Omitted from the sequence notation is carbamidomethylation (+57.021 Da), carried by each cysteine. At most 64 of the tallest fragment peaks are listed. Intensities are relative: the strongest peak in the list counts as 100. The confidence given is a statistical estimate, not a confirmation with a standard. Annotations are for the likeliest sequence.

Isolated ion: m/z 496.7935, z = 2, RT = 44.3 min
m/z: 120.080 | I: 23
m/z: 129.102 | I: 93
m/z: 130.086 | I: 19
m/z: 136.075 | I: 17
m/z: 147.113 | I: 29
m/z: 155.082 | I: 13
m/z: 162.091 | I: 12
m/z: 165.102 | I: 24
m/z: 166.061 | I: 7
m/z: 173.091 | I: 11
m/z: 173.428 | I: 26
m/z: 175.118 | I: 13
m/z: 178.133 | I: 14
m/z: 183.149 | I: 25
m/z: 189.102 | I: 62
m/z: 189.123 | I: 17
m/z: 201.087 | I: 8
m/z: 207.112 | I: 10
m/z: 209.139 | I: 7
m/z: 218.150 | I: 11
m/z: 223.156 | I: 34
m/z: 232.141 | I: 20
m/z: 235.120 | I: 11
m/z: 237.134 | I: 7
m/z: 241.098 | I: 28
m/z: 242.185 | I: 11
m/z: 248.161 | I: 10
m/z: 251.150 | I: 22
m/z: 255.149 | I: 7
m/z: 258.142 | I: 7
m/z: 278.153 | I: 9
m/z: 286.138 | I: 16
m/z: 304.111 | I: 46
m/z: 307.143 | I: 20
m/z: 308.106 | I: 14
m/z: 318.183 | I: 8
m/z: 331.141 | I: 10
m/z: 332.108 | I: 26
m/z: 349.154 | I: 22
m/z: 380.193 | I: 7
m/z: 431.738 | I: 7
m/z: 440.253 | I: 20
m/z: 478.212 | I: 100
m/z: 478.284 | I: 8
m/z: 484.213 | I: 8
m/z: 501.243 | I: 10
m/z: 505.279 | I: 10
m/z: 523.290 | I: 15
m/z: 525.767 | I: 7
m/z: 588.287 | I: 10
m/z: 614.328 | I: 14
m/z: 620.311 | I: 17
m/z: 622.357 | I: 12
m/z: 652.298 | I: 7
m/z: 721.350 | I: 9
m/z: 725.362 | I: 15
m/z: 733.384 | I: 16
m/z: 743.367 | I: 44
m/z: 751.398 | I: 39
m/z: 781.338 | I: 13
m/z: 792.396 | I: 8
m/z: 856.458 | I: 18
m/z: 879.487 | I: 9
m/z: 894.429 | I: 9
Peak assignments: 147.113 (y1 +K); 248.161 (y2 +T); 523.290 (y4 +FQ); 622.357 (y5 +V); 751.398 (y6 +E); 879.487 (y7 +K); 440.253 (y7^2); 242.185 (b2 +LK); 129.102 (y1-H2O); 130.086 (y1-NH3); 505.279 (y4-H2O); 733.384 (y6-H2O); 431.738 (y7-NH3^2); 120.080 (immonium F)
ID: LKEVFQTK (99%)
PTMs: none
Calculated mass: 991.5702 Da
Mass error: +2.2 ppm
Share of listed intensity explained: 26%
Source protein: Mitotic spindle assembly checkpoint protein MAD1 (MAD1L1, Q9Y6D9)
Protein's organism: Homo sapiens
Stretches of unproven order: F5-Q6

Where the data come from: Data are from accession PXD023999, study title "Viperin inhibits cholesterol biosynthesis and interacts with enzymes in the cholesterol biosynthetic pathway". Taxon: Homo sapiens. The sample: strain: HEK293T; material: cells; genotype: 3x-FLAG-viperin overexpression; treatment: anti-FLAG pull-down; extract: anti-FLAG immunoprecipitation. Enzyme: trypsin. Fragment spectra were generated by HCD and measured on Orbitrap Fusion.